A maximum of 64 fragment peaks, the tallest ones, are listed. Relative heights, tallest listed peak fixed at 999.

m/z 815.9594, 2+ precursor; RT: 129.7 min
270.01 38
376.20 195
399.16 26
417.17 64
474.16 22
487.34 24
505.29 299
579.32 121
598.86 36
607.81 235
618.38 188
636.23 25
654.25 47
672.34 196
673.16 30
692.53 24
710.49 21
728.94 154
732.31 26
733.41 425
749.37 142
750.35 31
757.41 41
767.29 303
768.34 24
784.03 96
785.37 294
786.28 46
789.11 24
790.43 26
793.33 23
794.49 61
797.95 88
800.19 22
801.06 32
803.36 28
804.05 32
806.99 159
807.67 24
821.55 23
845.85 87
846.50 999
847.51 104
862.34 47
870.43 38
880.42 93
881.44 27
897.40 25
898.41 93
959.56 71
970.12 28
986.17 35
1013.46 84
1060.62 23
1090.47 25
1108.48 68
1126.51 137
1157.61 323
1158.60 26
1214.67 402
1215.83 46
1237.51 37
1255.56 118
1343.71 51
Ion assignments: 376.20 y1 +K[TMT6plex] | 505.29 y2 +E | 618.38 y3 +I | 733.41 y4 +D | 846.50 y5 +L | 959.56 y6 +I | 1060.62 y7 +T | 1157.61 y8 +P | 579.32 y8^2 | 1214.67 y9 +G | 607.81 y9^2 | 1343.71 y10 +E | 728.94 y11^2 +L | 417.17 b4 | 474.16 b5 +G | 785.37 b8 +PTI | 898.41 b9 +L | 1013.46 b10 +D | 1126.51 b11 +I | 1255.56 b12 +E | 487.34 y2-H2O | 270.01 b3-H2O | 399.16 b4-H2O | 654.25 b7-H2O | 767.29 b8-H2O | 880.42 b9-H2O | 1108.48 b11-H2O | 1237.51 b12-H2O | 757.41 a8 | 870.43 a9 | 672.34 b7 or y10^2 | 806.99 precursor-H2O^2 | 768.34 b8-H2O isotope | 786.28 b8 isotope | 847.51 y5 isotope | 881.44 b9-H2O isotope | 1158.60 y8 isotope | 1215.83 y9 isotope
Ranking:
- SSLEGPTILDIEK[TMT6plex] [0.99]
Mods: a TMT 6/10/11-plex tag on K13
Formula: C69[13C]4H124N15[15N]O25
Calculated monoisotopic mass: 1629.9028 Da
Precursor mass error: +0.9 ppm
Matched intensity: 84%
Bonds covered: 11 of 12
From protein: Cytoplasmic FMR1-interacting protein 1 (CYFIP1, Q7L576)
Species: Homo sapiens
Observed mass: 1629.904 Da
Order not fixed by the main ion series: none

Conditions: Origin (species): Homo sapiens. The enzyme used for digestion was trypsin. How were the spectra acquired? On Orbitrap Fusion, using CID. The fragment scans are low resolution (about ±0.5 m/z).